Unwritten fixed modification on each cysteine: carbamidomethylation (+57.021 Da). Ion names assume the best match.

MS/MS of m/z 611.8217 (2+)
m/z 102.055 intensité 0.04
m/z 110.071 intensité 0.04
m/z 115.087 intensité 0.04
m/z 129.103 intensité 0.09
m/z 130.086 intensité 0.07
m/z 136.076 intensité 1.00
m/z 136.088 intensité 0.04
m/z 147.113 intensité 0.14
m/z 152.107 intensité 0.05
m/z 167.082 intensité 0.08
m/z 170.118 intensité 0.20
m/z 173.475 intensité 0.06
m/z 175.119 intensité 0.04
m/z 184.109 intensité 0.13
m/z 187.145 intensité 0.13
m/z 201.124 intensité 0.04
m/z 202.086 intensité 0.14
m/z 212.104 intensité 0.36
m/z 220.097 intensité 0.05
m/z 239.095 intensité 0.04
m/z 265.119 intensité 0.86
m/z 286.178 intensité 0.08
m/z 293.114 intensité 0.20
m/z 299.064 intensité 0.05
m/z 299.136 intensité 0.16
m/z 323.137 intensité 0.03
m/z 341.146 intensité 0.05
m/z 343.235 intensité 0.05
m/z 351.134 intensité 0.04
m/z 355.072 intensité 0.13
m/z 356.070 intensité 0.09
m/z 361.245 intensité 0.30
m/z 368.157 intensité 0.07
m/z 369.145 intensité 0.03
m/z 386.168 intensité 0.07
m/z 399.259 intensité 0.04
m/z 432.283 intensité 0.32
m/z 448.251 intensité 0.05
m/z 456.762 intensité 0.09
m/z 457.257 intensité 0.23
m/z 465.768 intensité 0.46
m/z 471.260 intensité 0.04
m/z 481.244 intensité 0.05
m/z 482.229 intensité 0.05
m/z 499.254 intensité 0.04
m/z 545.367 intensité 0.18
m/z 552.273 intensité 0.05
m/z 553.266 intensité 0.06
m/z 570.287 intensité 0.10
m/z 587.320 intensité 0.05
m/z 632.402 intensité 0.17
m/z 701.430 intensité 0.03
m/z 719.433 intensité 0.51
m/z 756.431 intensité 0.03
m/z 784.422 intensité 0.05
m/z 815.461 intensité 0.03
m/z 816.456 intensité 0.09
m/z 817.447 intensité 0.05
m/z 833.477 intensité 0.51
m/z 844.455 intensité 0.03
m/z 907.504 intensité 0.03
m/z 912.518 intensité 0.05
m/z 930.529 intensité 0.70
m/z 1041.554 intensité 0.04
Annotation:
* 102.055 = E immonium
* 129.103 = y1-H2O
* 130.086 = y1-NH3
* 136.076 = Y immonium
* 147.113 = y1
* 184.109 = internal-PN-CO
* 201.124 = internal-SL
* 212.104 = internal-PN
* 265.119 = a2
* 286.178 = internal-AK[hydroxyisobutyryl]
* 293.114 = b2
* 299.136 = internal-PNS
* 323.137 = internal-EPN-H2O
* 341.146 = internal-EPN
* 343.235 = y2-H2O
* 361.245 = y2
* 386.168 = internal-PNSS
* 399.259 = internal-LAK[hydroxyisobutyryl]
* 432.283 = y3
* 456.762 = y8-H2O++
* 457.257 = y8-NH3++
* 465.768 = y8++
* 499.254 = internal-PNSSL
* 545.367 = y4
* 570.287 = internal-PNSSLA
* 632.402 = y5
* 719.433 = y6
* 815.461 = y7-H2O
* 816.456 = y7-NH3
* 833.477 = y7
* 912.518 = y8-H2O
* 930.529 = y8
* 1041.554 = y9-H2O
Match: YEPNSSLAK[hydroxyisobutyryl]K 0.90
Share of listed intensity explained: 79%
Bonds covered: 8 of 9
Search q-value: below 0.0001
Stretches of unproven order: Y1-E2

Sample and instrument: organism=Mus musculus. Proteolytic enzyme: trypsin. Fragmentation was carried out by HCD, with Q Exactive Plus as the instrument.